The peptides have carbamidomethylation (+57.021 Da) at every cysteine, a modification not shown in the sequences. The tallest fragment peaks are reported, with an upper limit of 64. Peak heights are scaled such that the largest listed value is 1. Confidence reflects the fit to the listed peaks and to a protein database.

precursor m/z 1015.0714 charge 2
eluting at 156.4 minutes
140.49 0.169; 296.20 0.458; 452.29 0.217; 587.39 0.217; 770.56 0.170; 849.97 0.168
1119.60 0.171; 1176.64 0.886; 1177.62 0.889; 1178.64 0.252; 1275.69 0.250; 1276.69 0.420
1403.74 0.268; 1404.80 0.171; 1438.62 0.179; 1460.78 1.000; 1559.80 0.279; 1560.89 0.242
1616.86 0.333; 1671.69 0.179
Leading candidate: VTIVGVGQVGMACAVSVLLR (probable)
Mass error: +2.9 ppm; Cleavages seen: 7 of 19; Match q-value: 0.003; Species: Danio rerio; Measured neutral mass: 2028.128 Da
Ion assignments:
- 296.20: b3-H2O
- 452.29: b5-H2O
- 587.39: y5
- 1119.60: y10
- 1176.64: y11
- 1275.69: y12
- 1403.74: y13
- 1460.78: y14
- 1616.86: y16

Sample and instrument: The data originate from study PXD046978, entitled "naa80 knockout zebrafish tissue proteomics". Species sampled: Danio rerio. Tissue lysis in NP-40 buffer, reduction/alkylation, protein aggregation capture on magnetic beads, trypsin/LysC digestion, C18 desalting; nanoLC 50 cm C18, 195 min gradient, Orbitrap Exploris 480 DDA Top15 HCD. Conditions of this sample: material: gut; genotype: wild type. Protein digestion was performed with trypsin. Acquisition details: instrument Orbitrap Exploris 480, fragmentation HCD.